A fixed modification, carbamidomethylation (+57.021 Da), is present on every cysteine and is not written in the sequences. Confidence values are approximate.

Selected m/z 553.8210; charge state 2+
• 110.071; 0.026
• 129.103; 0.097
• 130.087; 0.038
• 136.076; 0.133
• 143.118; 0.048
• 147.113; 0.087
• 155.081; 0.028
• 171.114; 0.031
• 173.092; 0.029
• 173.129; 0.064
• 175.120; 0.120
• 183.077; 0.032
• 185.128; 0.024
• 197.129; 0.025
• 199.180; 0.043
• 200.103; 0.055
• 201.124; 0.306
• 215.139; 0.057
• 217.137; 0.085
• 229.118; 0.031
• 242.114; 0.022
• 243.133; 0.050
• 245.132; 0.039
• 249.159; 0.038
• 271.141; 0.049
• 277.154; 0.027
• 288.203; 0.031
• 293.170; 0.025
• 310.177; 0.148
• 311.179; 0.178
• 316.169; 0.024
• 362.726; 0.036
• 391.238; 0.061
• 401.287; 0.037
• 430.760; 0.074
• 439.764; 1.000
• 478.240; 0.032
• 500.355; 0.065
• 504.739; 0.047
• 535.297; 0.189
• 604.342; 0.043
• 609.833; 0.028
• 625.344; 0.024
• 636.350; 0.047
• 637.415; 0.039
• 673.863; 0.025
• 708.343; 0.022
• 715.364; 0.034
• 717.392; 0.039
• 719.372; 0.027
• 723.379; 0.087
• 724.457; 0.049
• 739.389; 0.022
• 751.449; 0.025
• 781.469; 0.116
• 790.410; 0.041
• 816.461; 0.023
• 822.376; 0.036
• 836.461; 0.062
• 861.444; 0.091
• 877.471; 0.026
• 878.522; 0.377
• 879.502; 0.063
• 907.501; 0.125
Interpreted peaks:
439.764	y8++
878.522	y8
201.124	a2
175.120	y1
781.469	y7
430.760	y8-H2O++
500.355	y4
391.238	y7++
637.415	y5
401.287	y3
362.726	y6++
478.240	internal PGSHV
229.118	b2
288.203	y2
155.081	internal PG
110.071	immonium H
242.114	internal PGS
Peptide candidates:
1. DIPGSHVIIR (confidence 99%)
Formula: C49H83N15O14 | Precursor mass error: +2.8 ppm | Bonds covered: 8 of 9 | Observed mass: 1105.627 Da | Order not shown by the fragments: D1-I2
Looks chimeric with: MLAADGLTTGR/2 at m/z 553.29, with b2 245.132, b3 316.169, y6 604.342, y7 719.372, y8 790.410, y9 861.444

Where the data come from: Species of origin: Moorella thermoacetica ATCC 39073. Sample conditions: strain: ATCC 39073. Proteins were digested with trypsin. Instrument: Orbitrap Fusion Lumos; fragmentation: HCD.